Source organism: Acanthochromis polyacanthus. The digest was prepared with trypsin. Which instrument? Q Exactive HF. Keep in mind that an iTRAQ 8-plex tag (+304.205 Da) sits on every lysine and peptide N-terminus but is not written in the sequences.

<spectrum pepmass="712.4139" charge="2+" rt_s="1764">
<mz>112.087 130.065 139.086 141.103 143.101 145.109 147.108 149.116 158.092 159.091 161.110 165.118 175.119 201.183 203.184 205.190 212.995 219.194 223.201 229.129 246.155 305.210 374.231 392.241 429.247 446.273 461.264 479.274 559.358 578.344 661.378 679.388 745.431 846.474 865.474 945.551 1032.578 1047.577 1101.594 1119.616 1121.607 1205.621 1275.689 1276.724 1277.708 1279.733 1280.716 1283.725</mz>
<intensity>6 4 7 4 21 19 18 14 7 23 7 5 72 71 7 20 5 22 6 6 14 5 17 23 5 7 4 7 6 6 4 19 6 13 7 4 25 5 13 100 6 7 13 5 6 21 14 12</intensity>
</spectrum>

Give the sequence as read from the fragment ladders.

Precursor: m/z 712.4139; charge: 2+; neutral mass: 1422.813 Da.

Stepping through the y ions from the C-terminus, beginning from water plus a proton (19.018):
y1 175.119: +156.101 = R
y2 246.155: +71.036 = A
y4 446.273: +200.118 = a gap, perhaps L/I + S, or T + V
y5 559.358: +113.085 = L/I
y6 745.431: +186.073 = W
y7 846.474: +101.043 = T
y8 945.551: +99.077 = V
y9 1032.578: +87.027 = S
Whole peptide (MH+) minus the last y ion: 391.24 = S with the terminal +304.21

The b series goes from the N-terminus, and its starting value is a proton (1.007):
b1 392.241: +391.234 = S with the terminal +304.21
b2 479.274: +87.033 = S
b3 578.344: +99.070 = V
b4 679.388: +101.044 = T
b5 865.474: +186.086 = W

These steps get as far as SSVTWL<gap 200.118>AR, leaving the gaps open. L = Leu or Ile.

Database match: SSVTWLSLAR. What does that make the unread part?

SL accounts for the 200.118 gap (calc. 200.116).
The peptide's calculated mass is 1422.814 Da.

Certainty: 0.99
Ion assignments: 112.087 Imm-R-NH3 | 158.092 y1-NH3 | 159.091 Imm-W | 175.119 y1 | 229.129 y2-NH3 | 246.155 y2 | 305.210 tag ion | 392.241 b1 | 429.247 y4-NH3 | 446.273 y4 | 461.264 b2-H2O | 479.274 b2 | 559.358 y5 | 578.344 b3 | 661.378 b4-H2O | 679.388 b4 | 745.431 y6 | 846.474 y7 | 865.474 b5 | 945.551 y8 | 1032.578 y9 | 1047.577 b7-H2O